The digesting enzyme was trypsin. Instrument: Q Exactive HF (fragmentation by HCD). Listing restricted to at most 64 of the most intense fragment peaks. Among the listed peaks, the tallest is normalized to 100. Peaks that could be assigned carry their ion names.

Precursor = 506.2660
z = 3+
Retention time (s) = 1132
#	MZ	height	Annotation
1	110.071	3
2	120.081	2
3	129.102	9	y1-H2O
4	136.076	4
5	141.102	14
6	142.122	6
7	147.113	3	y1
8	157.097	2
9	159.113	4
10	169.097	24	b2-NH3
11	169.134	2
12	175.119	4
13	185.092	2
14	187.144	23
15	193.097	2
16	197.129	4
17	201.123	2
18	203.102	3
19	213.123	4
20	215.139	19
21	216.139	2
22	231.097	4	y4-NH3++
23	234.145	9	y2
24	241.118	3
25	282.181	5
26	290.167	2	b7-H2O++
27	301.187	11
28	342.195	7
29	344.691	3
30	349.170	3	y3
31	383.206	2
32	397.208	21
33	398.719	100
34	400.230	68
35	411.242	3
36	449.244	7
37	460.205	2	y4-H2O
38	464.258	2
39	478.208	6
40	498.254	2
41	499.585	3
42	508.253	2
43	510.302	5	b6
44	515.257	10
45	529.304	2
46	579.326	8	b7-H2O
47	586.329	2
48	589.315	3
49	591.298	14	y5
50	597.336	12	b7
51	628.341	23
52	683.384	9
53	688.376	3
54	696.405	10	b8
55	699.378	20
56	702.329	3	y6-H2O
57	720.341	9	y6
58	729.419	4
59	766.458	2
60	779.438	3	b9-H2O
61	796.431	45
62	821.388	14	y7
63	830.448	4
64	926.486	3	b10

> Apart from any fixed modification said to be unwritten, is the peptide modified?
No, none.

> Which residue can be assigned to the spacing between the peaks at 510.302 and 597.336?
A residue mass of 87.032, that of serine (S), matches the observed gap of 87.034.

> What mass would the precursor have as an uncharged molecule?
The expression (m/z − 1.00728) × 3 evaluates to 1515.776 Da.

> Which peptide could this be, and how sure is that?
KGPGAVSVTELEDSK, confident, 99%